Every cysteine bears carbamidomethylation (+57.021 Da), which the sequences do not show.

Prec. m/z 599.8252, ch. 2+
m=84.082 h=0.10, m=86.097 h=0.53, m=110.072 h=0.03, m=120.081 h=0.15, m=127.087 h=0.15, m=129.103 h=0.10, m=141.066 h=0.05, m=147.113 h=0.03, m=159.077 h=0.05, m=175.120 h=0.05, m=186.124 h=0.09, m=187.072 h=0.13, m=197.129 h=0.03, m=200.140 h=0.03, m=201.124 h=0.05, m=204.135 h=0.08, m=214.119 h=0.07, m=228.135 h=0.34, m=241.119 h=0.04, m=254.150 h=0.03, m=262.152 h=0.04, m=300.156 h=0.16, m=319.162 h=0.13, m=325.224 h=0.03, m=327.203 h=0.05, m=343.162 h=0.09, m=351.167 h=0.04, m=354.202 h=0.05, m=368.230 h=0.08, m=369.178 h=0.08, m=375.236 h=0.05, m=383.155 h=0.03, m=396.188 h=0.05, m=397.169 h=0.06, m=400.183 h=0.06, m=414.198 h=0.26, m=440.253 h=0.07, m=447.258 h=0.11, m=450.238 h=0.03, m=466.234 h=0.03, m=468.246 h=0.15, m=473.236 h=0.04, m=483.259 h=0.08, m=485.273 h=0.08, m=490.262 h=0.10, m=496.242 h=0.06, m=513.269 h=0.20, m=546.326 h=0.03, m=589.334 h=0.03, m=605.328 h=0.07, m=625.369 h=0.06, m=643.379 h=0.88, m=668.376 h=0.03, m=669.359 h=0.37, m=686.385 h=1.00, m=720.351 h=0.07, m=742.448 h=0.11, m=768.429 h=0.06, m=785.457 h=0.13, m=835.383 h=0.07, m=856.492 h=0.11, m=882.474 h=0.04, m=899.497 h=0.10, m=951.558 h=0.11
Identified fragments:
mz,ion
147.113,y1 +K
204.135,y2 +G
319.162,y3 +D
490.262,y4 +K[+43.0058]
589.334,y5 +V
686.385,y6 +P
785.457,y7 +V
899.497,y8 +N
187.072,b2 +AD
300.156,b3 +L
414.198,b4 +N
513.269,b5 +V
129.103,y1-H2O
186.124,y2-H2O
473.236,y4-NH3
668.376,y6-H2O
669.359,y6-NH3
768.429,y7-NH3
882.474,y8-NH3
396.188,b4-H2O
397.169,b4-NH3
496.242,b5-NH3
159.077,a2
485.273,a5
197.129,int. VP
200.140,int. LN-CO
214.119,int. NV
228.135,int. LN
327.203,int. LNV
343.162,int. DLN
368.230,int. PVK[+43.0058]
483.259,int. PVK[+43.0058]D
84.082,K-NH3 immonium
86.097,L/I immonium
Best match: ADLNVPVK[+43.0058]DGK, probability 90%
Modified residues: carbamylation on K8
Precursor mass error: +0.4 ppm
Explained intensity: 63%
From protein: Phosphoglycerate kinase (pgk, A0A7H8UD38)
Taxon: Enterobacter cloacae
Measured neutral mass: 1197.636 Da
Residues the ladder does not order: A1-D2

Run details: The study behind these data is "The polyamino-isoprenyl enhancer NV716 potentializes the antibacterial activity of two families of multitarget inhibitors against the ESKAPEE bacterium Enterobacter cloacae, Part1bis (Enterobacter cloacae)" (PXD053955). The sample originates from Enterobacter cloacae. Experimental condition: strain: ATCC 23355; material: cell lysate; extract: streptavidin enrichment of click-labelled proteins. Digestion enzyme: trypsin. Analysis was carried out on Q Exactive Plus. Fragments with a clear isotope pattern were recalculated as singly charged ions.